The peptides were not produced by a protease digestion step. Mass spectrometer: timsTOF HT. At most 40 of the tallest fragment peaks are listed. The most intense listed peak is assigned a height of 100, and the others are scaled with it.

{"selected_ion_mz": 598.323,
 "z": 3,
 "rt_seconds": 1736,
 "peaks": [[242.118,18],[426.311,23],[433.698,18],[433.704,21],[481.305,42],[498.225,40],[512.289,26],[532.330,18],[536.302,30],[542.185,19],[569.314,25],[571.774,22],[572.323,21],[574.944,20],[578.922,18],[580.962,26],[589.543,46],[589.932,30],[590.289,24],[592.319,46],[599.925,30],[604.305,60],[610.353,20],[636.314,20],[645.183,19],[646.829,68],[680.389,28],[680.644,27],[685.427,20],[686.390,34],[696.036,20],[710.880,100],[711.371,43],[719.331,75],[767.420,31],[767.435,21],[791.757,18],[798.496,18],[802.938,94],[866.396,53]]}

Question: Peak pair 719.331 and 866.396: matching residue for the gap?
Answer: The gap amounts to 147.065; the matching residue is phenylalanine (F) at residue mass 147.068.

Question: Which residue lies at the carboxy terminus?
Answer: Residue: aspartate (D).

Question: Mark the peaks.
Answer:
  604.305 y5+
  719.331 y6+
  866.396 y7+
  433.704 y7++
  498.225 y8++
  590.289 y10++
  646.829 y11++
  710.880 y12++
  767.420 y13++
  802.938 y14++
  569.314 y15+++
  685.427 b7+
  242.118 b3-H2O+
  592.319 p-H2O+++
  426.311 ALKI internal

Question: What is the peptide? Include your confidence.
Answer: STALKIALEFDKDRAD
Confidence in the match: 0.99